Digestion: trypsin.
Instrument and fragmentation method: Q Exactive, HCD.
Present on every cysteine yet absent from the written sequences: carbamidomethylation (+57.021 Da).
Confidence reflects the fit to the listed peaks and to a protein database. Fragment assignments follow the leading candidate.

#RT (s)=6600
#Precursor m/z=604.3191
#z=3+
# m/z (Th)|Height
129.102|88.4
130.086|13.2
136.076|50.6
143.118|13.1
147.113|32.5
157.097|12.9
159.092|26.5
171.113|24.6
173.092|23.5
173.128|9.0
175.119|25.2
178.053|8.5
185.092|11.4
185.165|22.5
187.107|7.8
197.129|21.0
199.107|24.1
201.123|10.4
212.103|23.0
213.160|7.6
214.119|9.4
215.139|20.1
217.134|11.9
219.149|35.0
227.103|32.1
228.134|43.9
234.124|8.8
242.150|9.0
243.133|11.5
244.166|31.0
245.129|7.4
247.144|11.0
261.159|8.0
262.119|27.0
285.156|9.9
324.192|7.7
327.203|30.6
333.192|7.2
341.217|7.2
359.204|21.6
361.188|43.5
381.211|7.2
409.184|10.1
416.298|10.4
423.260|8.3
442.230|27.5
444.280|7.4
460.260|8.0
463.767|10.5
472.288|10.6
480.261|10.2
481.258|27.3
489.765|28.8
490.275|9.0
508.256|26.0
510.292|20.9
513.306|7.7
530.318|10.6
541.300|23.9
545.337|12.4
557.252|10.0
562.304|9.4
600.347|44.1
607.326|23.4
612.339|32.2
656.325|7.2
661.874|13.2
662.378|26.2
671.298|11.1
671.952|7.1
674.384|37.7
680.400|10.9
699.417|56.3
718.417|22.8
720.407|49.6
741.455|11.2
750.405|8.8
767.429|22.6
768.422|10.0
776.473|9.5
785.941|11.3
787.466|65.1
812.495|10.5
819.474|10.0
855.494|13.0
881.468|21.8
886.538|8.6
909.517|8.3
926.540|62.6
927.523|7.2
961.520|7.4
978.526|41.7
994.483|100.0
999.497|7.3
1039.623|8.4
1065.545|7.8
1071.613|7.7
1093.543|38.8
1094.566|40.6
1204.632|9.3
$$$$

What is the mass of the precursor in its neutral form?
The m/z less the proton mass (1.00728), all multiplied by 3, is 1809.935 Da.

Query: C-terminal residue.
Lysine (K)

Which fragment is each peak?
y1 147.113; y3 423.260; y4 510.292; y6 680.400; y7 767.429; y8 881.468; y9 978.526; y9^2 489.765; y11 1204.632; b2 247.144; b3 361.188; b4 508.256; b5 607.326; y1-H2O 129.102; y1-NH3 130.086; y7-NH3 750.405; y9-NH3^2 481.258; a2 219.149; a3 333.192; a4 480.261; FNF internal 409.184; imm Y 136.076

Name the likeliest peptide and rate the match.
VFNFVPEPNSGLSYIK
Est. probability: 99%

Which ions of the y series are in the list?
y1, y3, y4, y6, y7, y8, y9 and y11.

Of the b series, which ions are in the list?
b2, b3, b4 and b5.

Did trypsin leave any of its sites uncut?
There are none.

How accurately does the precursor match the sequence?
The mass error is +2.9 ppm, as the calculated m/z is 604.3173.